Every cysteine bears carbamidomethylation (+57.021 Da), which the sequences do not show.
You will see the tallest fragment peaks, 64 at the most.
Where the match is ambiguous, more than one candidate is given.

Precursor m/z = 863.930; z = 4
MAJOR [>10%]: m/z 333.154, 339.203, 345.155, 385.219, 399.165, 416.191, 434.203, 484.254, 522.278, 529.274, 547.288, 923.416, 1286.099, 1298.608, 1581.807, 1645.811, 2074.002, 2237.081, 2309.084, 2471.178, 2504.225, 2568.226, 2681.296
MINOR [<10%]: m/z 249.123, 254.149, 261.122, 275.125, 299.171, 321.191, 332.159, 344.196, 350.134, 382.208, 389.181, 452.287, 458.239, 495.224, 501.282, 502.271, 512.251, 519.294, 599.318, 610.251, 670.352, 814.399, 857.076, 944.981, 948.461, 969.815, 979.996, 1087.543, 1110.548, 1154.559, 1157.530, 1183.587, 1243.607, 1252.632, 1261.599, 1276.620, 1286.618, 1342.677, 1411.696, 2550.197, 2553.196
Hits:
1. ANFTLPQLPYAYDALEPHIDATTM[Oxidation]QIHHTK (99%)
Mods: oxidation on M24 | Formula: C156H234N40O47S | Theoretical neutral mass: 3451.6871 Da | Matched intensity: 77% | Backbone bonds with an ion: 17 of 29 | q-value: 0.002 | Protein match: Superoxide dismutase (sodA, A0A060HP82) | Protein positions: 10-39 | Observed mass: 3451.691 Da | Cleavage: one end was not made by the enzyme | Order not fixed by the main ion series: A1-F3, P6-Q7, A14-E16, P17-H18, A21-M24, Q25-I26, H28-K30
Fragment ions: 2568.226 is y22, 339.203 is int(LPQ), 1645.811 is y14, 416.191 is b4-H2O, 529.274 is b5-H2O, 2504.225 is y22-CH4SO, 434.203 is b4, 1581.807 is y14-CH4SO, 2237.081 is y19, 333.154 is b3, 2681.296 is y23, 2074.002 is y18, 547.288 is b5, 1298.608 is y11, 385.219 is y3, 522.278 is y4, 2471.178 is y21, 519.294 is a5, 261.122 is int(PY), 332.159 is int(PYA), 610.251 is int(PYAYD), 670.352 is int(PQLPYA), 382.208 is y6²⁺, 2550.197 is y22-H2O, 1183.587 is y10, 249.123 is int(FT), 350.134 is int(AYD), 979.996 is y17²⁺, 1411.696 is y12, 495.224 is int(PYAY), 1154.559 is y20²⁺, 275.125 is int(HH), 599.318 is int(PQLPY), 452.287 is int(LPQL), 814.399 is y14-H2O²⁺

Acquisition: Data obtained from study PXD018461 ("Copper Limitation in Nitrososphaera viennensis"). The analysed material came from Nitrososphaera viennensis EN76. Sample details: strain: EN76; material: cells; treatment: copper limitation (TETA chelator); time: 13 days; extract: TRIzol protein extract. The protease here was trypsin. Spectra were acquired on Q Exactive Plus. Processing: isotope clusters collapsed and converted to charge 1; other peaks left as measured.